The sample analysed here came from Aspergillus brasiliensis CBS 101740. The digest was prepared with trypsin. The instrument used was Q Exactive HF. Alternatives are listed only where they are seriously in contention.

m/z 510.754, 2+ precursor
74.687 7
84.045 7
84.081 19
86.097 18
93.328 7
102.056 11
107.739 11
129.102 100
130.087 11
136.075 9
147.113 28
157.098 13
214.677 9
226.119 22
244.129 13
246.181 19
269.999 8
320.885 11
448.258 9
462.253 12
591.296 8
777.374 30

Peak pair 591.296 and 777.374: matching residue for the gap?
It works out to 186.078, which fits tryptophan (W) (residue mass 186.079).

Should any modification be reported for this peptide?
No, none.

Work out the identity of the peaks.
84.045 is imm. E-H2O, 84.081 is imm. K-NH3, 102.056 is imm. E, 129.102 is y1-H2O, 130.087 is y1-NH3, 147.113 is y1, 226.119 is b2-H2O, 244.129 is b2, 246.181 is y2, 462.253 is y4, 591.296 is y5, 777.374 is y6

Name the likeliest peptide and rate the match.
DKWESEVK, 0.99